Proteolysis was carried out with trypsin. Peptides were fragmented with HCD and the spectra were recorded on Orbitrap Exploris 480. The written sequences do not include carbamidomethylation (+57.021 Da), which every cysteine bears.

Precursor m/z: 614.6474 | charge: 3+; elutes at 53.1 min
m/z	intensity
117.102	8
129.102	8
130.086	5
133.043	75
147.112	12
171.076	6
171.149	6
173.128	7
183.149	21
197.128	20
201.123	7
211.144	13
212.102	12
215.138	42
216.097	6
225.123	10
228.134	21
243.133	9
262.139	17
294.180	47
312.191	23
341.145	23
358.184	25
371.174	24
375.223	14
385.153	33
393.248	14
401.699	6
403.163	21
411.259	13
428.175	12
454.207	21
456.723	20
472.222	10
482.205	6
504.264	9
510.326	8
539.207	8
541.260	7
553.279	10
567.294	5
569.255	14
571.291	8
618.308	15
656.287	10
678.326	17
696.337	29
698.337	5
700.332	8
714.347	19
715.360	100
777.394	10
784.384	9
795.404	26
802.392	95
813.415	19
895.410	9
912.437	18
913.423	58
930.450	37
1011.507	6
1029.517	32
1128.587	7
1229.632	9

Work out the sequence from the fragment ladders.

Precursor: m/z 614.6474; charge: 3+; neutral mass: 1840.920 Da.

From the C-terminus, the y series, with water plus one proton (19.018) as its origin:
y1 147.112: +128.094 = K
y2 262.139: +115.027 = D
y3 375.223: +113.084 = L/I
y4 504.264: +129.041 = E
y5 618.308: +114.044 = N
y6 715.360: +97.052 = P
y7 802.392: +87.032 = S
y8 930.450: +128.058 = Q
y9 1029.517: +99.067 = V
y10 1128.587: +99.070 = V
y11 1229.632: +101.045 = T
Taking the last y ion from MH+ leaves 612.30 = a gap of unknown composition

b ions in order from the N-terminus, measured from a proton (1.007):
b2 243.133: +242.126 = possibly E + L/I, or K + N (order not shown)
b3 403.163: +160.030 = C(+57.02)
b ion 714.347: +311.184 = a gap of unknown composition
b ion 813.415: +99.068 = V

The complement of y 1229.632 lies 210.14 from b 403.163: possibly L/I + P (order not shown)

Together the steps give [gap 242.126]C[gap 210.14]TVVQSPNELDK, with each open stretch written as its mass. Read L as L or I.

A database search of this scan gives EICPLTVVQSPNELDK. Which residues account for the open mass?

242.126 = EI (calculated 242.127)
210.14 = PL (calculated 210.137)
Calculated mass 1840.924 Da; observed 1840.920 Da.

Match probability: 99%
Fragment matches: y6 = 715.360, y7 = 802.392, immonium C(cam) = 133.043, y8-NH3 = 913.423, int. PLT-H2O = 294.180, a2 = 215.138, y8 = 930.450, b3-H2O = 385.153, y9 = 1029.517, b6-H2O = 696.337, b7-H2O = 795.404, y6++ = 358.184, int. ICP = 371.174, int. PNE = 341.145, int. PLT = 312.191, b3 = 403.163, int. PL-CO = 183.149, int. VQ = 228.134, y8-H2O++ = 456.723, b6 = 714.347, b7 = 813.415, y8-H2O = 912.437, y2 = 262.139, y5 = 618.308, int. PNELD = 569.255, y3 = 375.223, int. PL = 211.144, int. PLTV = 411.259, int. SPNE = 428.175, y1 = 147.112, int. PN = 212.102, int. CPLT = 472.222, b2-H2O = 225.123, y4 = 504.264, b2 = 243.133, y7-H2O = 784.384, y11 = 1229.632, y1-H2O = 129.102, int. PLTVV = 510.326, int. TV-CO = 173.128, y10 = 1128.587, int. TV = 201.123, y9-H2O = 1011.507, int. QS = 216.097, y7++ = 401.699, b4-H2O = 482.205, y6-NH3 = 698.337, y1-NH3 = 130.086